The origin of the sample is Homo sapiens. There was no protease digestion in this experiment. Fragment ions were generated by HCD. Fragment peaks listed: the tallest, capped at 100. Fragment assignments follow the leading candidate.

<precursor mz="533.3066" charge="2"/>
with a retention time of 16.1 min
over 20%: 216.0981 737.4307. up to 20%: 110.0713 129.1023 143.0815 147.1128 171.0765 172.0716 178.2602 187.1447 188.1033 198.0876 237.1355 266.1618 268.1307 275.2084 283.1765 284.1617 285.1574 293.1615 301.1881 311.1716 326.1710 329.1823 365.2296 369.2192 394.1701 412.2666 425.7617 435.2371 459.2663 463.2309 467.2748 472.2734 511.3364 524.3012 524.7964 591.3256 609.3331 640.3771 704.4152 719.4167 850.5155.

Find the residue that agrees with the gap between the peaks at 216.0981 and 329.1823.
They sit 113.0842 apart, and that matches leucine or isoleucine (L/I) (residue mass 113.0841).

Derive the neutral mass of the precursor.
Neutral mass: 1064.599 Da; formula: (m/z − 1.00728) × 2.

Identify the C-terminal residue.
The residue is lysine (K).

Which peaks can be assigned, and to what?
y1 at 147.11 | y2 at 275.21 | y3 at 412.27 | y4 at 511.34 | y5 at 640.38 | y6 at 737.43 | y6++ at 369.22 | y7 at 850.52 | y7++ at 425.76 | b2 at 216.10 | b3 at 329.18 | y1-H2O at 129.10 | y6-H2O at 719.42 | y8-H2O++ at 467.27 | b2-H2O at 198.09 | b3-H2O at 311.17 | a2 at 188.10 | a3 at 301.19 | prec-H2O++ at 524.30 | prec-NH3++ at 524.80 | int. VH at 237.14 | int. HK at 266.16 | int. PEV at 326.17 | int. VHK at 365.23 | int. PEVH at 463.23 | int. PEVHK at 591.33 | Imm-H at 110.07

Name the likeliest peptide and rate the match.
#1 NTIPEVHKK, secure

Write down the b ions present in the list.
b2 and b3.

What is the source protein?
Antizyme inhibitor 1 (AZIN1, O14977), residues 333 to 341.

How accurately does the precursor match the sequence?
The theoretical value, m/z 533.3062, yields a relative error of +0.8 ppm.

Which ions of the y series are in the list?
y1, y2, y3, y4, y5, y6 and y7.